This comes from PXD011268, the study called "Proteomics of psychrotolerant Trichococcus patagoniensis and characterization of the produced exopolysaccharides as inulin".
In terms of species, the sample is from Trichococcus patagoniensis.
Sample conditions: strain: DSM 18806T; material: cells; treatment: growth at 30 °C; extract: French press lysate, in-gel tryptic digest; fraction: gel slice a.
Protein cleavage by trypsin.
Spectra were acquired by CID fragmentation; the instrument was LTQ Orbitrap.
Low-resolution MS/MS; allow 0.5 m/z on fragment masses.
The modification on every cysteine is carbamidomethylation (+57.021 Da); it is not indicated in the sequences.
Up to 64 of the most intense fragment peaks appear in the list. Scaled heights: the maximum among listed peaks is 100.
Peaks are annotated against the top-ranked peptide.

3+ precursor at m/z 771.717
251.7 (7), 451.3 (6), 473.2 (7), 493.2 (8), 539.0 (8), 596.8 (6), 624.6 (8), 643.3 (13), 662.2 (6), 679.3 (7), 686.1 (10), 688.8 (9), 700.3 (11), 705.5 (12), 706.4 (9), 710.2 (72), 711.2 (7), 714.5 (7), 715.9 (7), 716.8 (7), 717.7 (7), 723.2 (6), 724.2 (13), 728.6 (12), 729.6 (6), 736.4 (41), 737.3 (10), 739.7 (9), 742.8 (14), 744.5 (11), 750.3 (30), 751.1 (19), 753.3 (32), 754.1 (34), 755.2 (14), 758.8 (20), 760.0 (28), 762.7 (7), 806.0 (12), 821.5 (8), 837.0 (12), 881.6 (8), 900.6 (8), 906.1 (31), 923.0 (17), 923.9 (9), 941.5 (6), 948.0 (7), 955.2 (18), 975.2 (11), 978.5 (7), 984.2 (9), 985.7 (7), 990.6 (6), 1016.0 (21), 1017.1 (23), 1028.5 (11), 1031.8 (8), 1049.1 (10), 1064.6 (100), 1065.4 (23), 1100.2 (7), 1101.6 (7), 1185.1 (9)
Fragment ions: 1064.6 [y17++], 710.2 [y17+++], 1016.0 [y16++], 923.0 [y15++ or b16-H2O++], 643.3 [b11++], 1028.5 [y8+], 881.6 [y7+], 716.8 [b12++], 1101.6 [b9+]
Proposed sequence: GKPWVEKEM(ox)IAM(ox)SDLDLYR [99%]
PTMs: oxidation on M9 and oxidation on M12
Bonds covered: 5 of 18
Protein: DNA helicase-2/ATP-dependent DNA helicase PcrA (C8U37_11446, A0A2T5IHK1)